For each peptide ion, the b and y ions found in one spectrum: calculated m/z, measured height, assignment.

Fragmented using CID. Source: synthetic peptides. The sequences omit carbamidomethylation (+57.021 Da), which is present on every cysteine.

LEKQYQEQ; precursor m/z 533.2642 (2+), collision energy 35
243.134 38 b2
276.119 20 y2
371.229 11 b3
404.178 22 y3
460.230 8 b7++
476.722 4 y7++
499.287 25 b4
567.241 18 y4
662.351 32 b5
695.299 34 y5
790.409 57 b6
823.394 100 y6
919.452 57 b7
952.437 10 y7

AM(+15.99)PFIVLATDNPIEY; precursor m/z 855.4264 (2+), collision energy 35
311.124 6 y2
463.201 6 b4
521.261 33 y4
576.285 33 b5
635.304 17 y5
675.353 100 b6
750.330 36 y6
788.438 94 b7
859.475 33 b8
922.415 67 y8
960.522 33 b9
1035.499 83 y9
1075.549 17 b10
1134.568 33 y10
1189.592 39 b11
1247.652 6 y11
1399.729 39 b13
1528.772 6 b14

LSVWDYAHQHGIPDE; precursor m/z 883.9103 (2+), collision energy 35
263.087 2 y2
360.140 39 y3
466.715 8 y8++
473.224 2 y4
486.271 1 b4
583.765 1 y10++
601.298 3 b5
619.291 2 b10++
647.802 13 b11++
667.305 4 y6
704.344 33 b12++
734.318 7 y12++
752.870 4 b13++
764.361 1 b6
783.852 4 y13++
795.363 4 y7
810.384 21 b14++
827.368 4 y14++
835.398 3 b7
932.422 9 y8
972.457 7 b8
1003.459 7 y9
1100.516 5 b9
1166.522 9 y10
1237.575 11 b10
1281.549 7 y11
1294.596 5 b11
1407.680 100 b12
1467.629 3 y12

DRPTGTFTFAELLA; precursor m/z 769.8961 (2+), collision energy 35
547.767 1 b10++
612.288 13 b11++
628.305 1 b6
668.830 74 b12++
725.372 100 b13++
876.421 2 b8
1023.489 3 b9
1094.526 3 b10
1223.569 5 b11
1267.657 1 y12
1336.653 6 b12

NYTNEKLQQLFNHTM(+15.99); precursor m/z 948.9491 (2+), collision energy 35
379.161 3 b3
404.160 24 y3
493.204 6 b4
518.203 35 y4
560.275 6 b9++
574.282 6 y9++
622.247 32 b5
638.329 9 y10++
665.271 62 y5
702.851 3 y11++
750.342 15 b6
759.872 29 y12++
778.355 76 y6
810.396 62 y13++
815.902 56 b13++
863.426 53 b7
866.426 100 b14++
891.928 26 y14++
906.414 35 y7
991.484 38 b8
1034.472 35 y8
1119.543 38 b9
1147.556 68 y9
1232.627 50 b10
1275.651 41 y10
1379.695 38 b11
1404.694 9 y11
1493.738 21 b12
1518.737 12 y12
1619.785 9 y13
1630.797 15 b13

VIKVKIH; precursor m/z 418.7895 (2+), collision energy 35
156.077 15 y1
213.160 19 b2
269.161 6 y2
312.713 94 y5++
341.255 13 b3
369.255 29 y6++
397.256 22 y3
440.323 9 b4
496.324 55 y4
568.418 3 b5
624.419 100 y5
681.502 13 b6
737.503 2 y6

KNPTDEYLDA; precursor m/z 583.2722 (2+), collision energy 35
205.082 20 y2
243.145 7 b2
318.166 7 y3
424.693 4 b7++
441.246 6 b4
481.229 31 y4
538.748 100 b9++
556.273 9 b5
610.272 3 y5
685.315 14 b6
725.299 3 y6
848.378 40 b7
923.399 17 y8
961.463 82 b8
1076.490 4 b9

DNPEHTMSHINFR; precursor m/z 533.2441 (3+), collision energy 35
175.119 1 y1
230.077 5 b2
322.187 6 y2
343.690 2 y5++
387.206 1 y6++
413.163 2 b7++
436.230 6 y3
452.727 2 y7++
456.679 83 b8++
503.250 6 y8++
525.209 18 b9++
549.314 5 y4
571.780 17 y9++
581.751 5 b10++
593.231 2 b5
636.301 5 y10++
684.828 100 y11++
686.373 2 y5
773.405 1 y6

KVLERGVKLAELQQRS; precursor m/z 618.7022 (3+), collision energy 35
228.171 2 b2
262.151 2 y2
313.703 2 b5++
316.180 3 y5++
341.255 1 b3
342.214 1 b6++
390.210 9 y3
391.748 3 b7++
416.220 2 y7++
455.795 12 b8++
470.297 3 b4
472.762 3 y8++
512.337 26 b9++
518.268 27 y4
536.809 11 y9++
547.856 32 b10++
586.343 3 y10++
612.377 2 b11++
626.398 2 b5
631.352 30 y5
668.919 23 b12++
683.420 11 b6
692.905 15 y12++
732.948 12 b13++
757.426 10 y13++
760.395 34 y6
782.488 16 b7
796.978 6 b14++
813.968 100 y14++
831.432 48 y7
863.502 77 y15++
875.028 1 b15++
910.583 8 b8
944.516 20 y8
1023.667 2 b9
1072.611 2 y9

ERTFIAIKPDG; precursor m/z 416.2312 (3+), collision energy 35
265.153 12 y5++
267.637 2 b4++
286.151 1 b2
288.119 12 y3
300.671 100 y6++
324.179 50 b5++
357.213 15 y7++
359.698 43 b6++
387.199 3 b3
480.287 2 b8++
481.271 2 y9++
528.814 1 b9++
529.298 69 y5
534.267 30 b4
586.327 9 b10++
600.335 99 y6
647.351 32 b5
713.419 1 y7
718.388 9 b6

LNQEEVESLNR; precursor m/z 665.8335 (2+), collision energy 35
228.134 10 b2
289.162 23 y2
356.193 12 b3
402.246 18 y3
485.235 21 b4
489.278 88 y4
552.270 45 y9++
609.291 20 y10++
614.278 24 b5
618.321 100 y5
713.346 26 b6
717.389 62 y6
842.389 27 b7
846.432 64 y7
929.421 7 b8
975.474 59 y8
1042.505 11 b9
1103.533 35 y9
1156.548 6 b10
1217.576 2 y10

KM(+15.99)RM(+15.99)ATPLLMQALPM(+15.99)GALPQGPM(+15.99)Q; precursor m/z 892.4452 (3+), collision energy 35
276.138 1 b2
376.183 3 b6++
391.165 7 y3
432.239 7 b3
448.186 9 y4
481.252 2 b8++
537.794 9 b9++
576.245 2 y5
579.274 7 b4
603.314 5 b10++
650.311 3 b5
667.343 5 b11++
673.297 50 y6
702.862 18 b12++
751.359 9 b6
759.404 62 b13++
786.381 16 y7
807.930 3 b14++
848.412 14 b7
857.419 23 y8
881.448 7 b15++
909.958 3 b16++
914.440 5 y9
945.477 16 b17++
961.496 6 b8
1002.019 100 b18++
1050.545 7 b19++
1061.475 3 y10
1074.580 8 b9
1114.575 45 b20++
1143.085 26 b21++
1158.528 34 y11
1191.612 4 b22++
1200.599 5 y22++
1205.620 2 b10
1265.130 40 b23++
1271.612 6 y12
1333.679 2 b11
1342.649 3 y13
1470.708 2 y14
1601.748 2 y15
1714.833 2 y16
1924.969 1 y18

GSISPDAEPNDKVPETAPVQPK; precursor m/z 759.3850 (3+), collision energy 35
345.177 4 b4
483.766 52 y9++
568.345 19 y5
597.348 1 y11++
639.382 6 y6
655.815 20 b13++
704.341 2 b14++
740.430 12 y7
819.386 3 b16++
824.931 4 y15++
854.905 13 b17++
860.449 3 y16++
869.473 3 y8
966.525 100 y9
968.432 9 b10
1010.005 16 y19++
1016.995 2 b20++
1066.547 2 y20++
1310.622 22 b13

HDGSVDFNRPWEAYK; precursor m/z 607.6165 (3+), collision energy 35
253.093 18 b2
310.115 10 b3
379.659 2 b7++
381.213 15 y3
397.147 3 b4
475.248 2 y7++
496.215 2 b5
510.256 3 y4
514.731 5 b9++
532.270 3 y8++
563.257 2 b10++
611.242 3 b6
656.297 5 b11++
663.317 3 y10++
712.852 6 y11++
720.818 32 b12++
756.337 61 b13++
758.310 3 b7
784.878 100 y13++
793.388 10 y6
837.868 40 b14++
842.392 100 y14++